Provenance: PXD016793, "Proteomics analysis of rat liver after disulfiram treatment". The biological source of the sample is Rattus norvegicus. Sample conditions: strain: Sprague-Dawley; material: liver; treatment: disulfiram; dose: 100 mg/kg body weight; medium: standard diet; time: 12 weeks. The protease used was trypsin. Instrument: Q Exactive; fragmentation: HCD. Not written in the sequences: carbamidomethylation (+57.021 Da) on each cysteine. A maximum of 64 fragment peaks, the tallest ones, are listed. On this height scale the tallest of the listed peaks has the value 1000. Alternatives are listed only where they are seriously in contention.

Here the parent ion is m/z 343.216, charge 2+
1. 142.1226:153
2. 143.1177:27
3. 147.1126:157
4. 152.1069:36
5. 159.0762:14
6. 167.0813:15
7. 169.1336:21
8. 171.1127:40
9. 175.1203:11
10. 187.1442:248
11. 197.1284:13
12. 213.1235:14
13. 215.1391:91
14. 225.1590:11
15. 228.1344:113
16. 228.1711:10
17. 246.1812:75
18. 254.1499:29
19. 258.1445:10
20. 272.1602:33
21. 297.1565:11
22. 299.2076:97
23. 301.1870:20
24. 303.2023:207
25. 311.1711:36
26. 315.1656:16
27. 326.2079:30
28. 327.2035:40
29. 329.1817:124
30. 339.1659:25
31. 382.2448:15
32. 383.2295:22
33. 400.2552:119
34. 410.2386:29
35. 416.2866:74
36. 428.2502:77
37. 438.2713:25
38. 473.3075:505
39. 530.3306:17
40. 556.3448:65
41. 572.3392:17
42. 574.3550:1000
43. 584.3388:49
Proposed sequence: LTGIGPK [65%]
Explained peaks: 147.1126 y1 | 187.1442 a2 | 197.1284 b2-H2O | 215.1391 b2 | 254.1499 b3-H2O | 272.1602 b3 | 301.1870 y3 | 572.3392 y6